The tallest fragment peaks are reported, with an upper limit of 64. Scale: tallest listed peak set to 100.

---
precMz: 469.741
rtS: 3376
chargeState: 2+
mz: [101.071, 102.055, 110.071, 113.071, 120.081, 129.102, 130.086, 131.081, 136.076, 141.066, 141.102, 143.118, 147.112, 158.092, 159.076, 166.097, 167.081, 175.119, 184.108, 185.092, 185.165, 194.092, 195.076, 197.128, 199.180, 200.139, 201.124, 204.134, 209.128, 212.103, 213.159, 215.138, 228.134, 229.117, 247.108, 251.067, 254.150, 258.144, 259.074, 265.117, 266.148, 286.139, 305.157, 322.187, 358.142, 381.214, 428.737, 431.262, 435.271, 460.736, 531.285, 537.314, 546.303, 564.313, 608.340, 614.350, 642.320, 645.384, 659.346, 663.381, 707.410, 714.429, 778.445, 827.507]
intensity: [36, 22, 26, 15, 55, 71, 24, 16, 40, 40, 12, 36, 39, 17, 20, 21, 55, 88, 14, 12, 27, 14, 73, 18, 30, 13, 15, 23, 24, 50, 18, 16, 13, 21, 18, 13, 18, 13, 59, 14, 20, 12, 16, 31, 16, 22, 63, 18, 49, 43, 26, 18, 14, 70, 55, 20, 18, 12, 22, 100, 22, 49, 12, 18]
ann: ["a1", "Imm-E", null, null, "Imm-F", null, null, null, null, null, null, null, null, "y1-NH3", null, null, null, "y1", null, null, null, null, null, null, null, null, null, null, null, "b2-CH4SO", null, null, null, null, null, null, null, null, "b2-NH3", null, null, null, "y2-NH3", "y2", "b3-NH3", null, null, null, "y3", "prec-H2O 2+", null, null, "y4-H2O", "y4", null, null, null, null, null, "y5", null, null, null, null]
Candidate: QM(+15.99)VELFR
Reliability: 0.99
Mods: oxidation on M2
Elemental formula: C41H67N11O12S
Theoretical neutral mass: 937.4691 Da
Matched intensity: 35%
Bonds covered: 5 of 6
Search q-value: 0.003
Source protein: GrpE protein homolog (D9Q98_001737, A0A9D4TVI4)
Position in protein: 189-195
Protein's organism: Chlorella vulgaris
Measured neutral mass: 937.467 Da
Residues the ladder does not order: Q1-M2

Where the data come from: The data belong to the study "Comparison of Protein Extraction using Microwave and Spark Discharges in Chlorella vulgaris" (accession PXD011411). Sample source (organism): Chlorella vulgaris. Recorded for this sample: material: whole cells; treatment: spark discharge; extract: pellet; time: directly processed. The digestion used trypsin. Fragment spectra were generated by HCD and measured on Q Exactive.